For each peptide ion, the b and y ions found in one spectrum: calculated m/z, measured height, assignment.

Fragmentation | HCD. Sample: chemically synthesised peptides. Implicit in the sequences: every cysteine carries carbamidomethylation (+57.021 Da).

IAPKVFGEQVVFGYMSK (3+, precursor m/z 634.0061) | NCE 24
> 147.113	5 y1+
> 185.128	42 b2+
> 234.145	5 y2+
> 365.185	5 y3+
> 366.673	5 y6++
> 416.207	13 y7++
> 421.742	6 b8++
> 465.741	3 y8++
> 485.771	49 b9++
> 509.345	2 b5+
> 528.249	6 y4+
> 529.771	3 y9++
> 535.306	46 b10++
> 584.840	16 b11++
> 585.270	40 y5+
> 656.413	2 b6+
> 686.885	3 b13++
> 732.339	100 y6+
> 768.417	4 b14++
> 809.919	2 y14++
> 831.407	79 y7+
> 842.477	15 b8+
> 858.445	80 y15++
> 877.453	4 b16++
> 893.963	9 y16++
> 930.475	24 y8+
> 970.536	33 b9+
> 1058.534	2 y9+
> 1069.604	15 b10+
> 1168.672	3 b11+

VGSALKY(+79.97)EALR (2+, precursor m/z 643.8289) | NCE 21
> 175.119	39 y1+
> 288.203	11 y2+
> 315.166	11 b4+
> 359.240	24 y3+
> 428.250	29 b5+
> 486.749	29 y7++
> 522.268	27 y8++
> 556.345	12 b6+
> 565.784	100 y9++
> 594.295	61 y10++
> 731.312	63 y5+
> 859.407	77 y6+
> 928.418	13 b8+
> 972.491	37 y7+
> 1112.539	32 b10+

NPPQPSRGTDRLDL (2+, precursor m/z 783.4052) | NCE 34
> 212.103	7 b2+
> 247.129	2 y2+
> 309.156	4 b3+
> 437.214	4 b4+
> 516.314	22 y4+
> 565.302	4 y10++
> 603.802	16 b11++
> 660.344	6 b12++
> 677.857	9 y12++
> 717.858	100 b13++
> 726.384	19 y13++
> 777.400	2 b7+
> 789.410	6 y7+
> 1050.496	18 b10+
> 1129.596	1 y10+
> 1206.597	2 b11+
> 1354.707	2 y12+

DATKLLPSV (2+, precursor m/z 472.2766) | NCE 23
> 118.086	27 y1+
> 187.071	24 b2+
> 205.118	12 y2+
> 288.119	5 b3+
> 302.171	100 y3+
> 321.695	1 b6++
> 370.221	12 b7++
> 379.245	1 y7++
> 413.737	6 b8++
> 415.255	7 y4+
> 416.214	5 b4+
> 528.339	1 y5+
> 529.298	16 b5+
> 642.382	97 b6+
> 656.434	8 y6+
> 757.482	35 y7+
> 826.467	31 b8+

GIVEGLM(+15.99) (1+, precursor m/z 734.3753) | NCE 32
> 166.053	100 y1+
> 171.113	18 b2+
> 270.181	20 b3+
> 279.137	32 y2+
> 336.159	25 y3+
> 399.224	7 b4+
> 456.245	9 b5+
> 465.201	13 y4+
> 564.270	12 y5+

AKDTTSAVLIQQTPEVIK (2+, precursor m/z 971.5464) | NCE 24
> 147.113	9 y1+
> 260.197	15 y2+
> 359.265	10 y3+
> 444.245	99 b9++
> 517.262	10 b5+
> 585.361	86 y5+
> 604.294	12 b6+
> 675.331	45 b7+
> 686.408	32 y6+
> 774.399	99 b8+
> 814.467	34 y7+
> 841.952	9 b16++
> 887.483	74 b9+
> 898.494	33 b17++
> 942.525	92 y8+
> 1000.567	99 b10+
> 1055.609	74 y9+
> 1128.626	15 b11+
> 1168.694	100 y10+
> 1256.684	12 b12+
> 1267.762	40 y11+
> 1357.732	31 b13+
> 1425.831	25 y13+

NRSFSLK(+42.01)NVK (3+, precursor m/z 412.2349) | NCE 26
> 147.113	19 y1+
> 246.181	7 y2+
> 265.668	7 y4++
> 271.151	9 b2+
> 296.646	7 b5++
> 322.211	8 y5++
> 358.183	20 b3+
> 360.224	23 y3+
> 365.727	4 y6++
> 505.252	39 b4+
> 530.330	100 y4+
> 592.284	53 b5+
> 643.414	32 y5+
> 705.368	9 b6+
> 730.446	20 y6+
> 875.473	1 b7+

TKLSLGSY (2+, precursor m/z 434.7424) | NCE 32
> 182.081	100 y1+
> 230.150	15 b2+
> 269.113	29 y2+
> 326.135	4 y3+
> 343.234	8 b3+
> 430.266	8 b4+
> 439.219	2 y4+
> 543.350	5 b5+
> 600.372	7 b6+
> 687.404	7 b7+
> 767.430	4 y7+

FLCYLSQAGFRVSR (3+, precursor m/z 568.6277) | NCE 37
> 175.119	13 y1+
> 261.160	10 b2+
> 262.151	3 y2+
> 361.219	6 y3+
> 396.727	3 y7++
> 421.190	6 b3+
> 460.757	5 y8++
> 504.273	38 y9++
> 560.815	48 y10++
> 642.346	62 y11++
> 721.410	1 y6+
> 722.362	100 y12++
> 778.904	11 y13++
> 792.448	2 y7+
> 1007.538	4 y9+
> 1120.622	1 y10+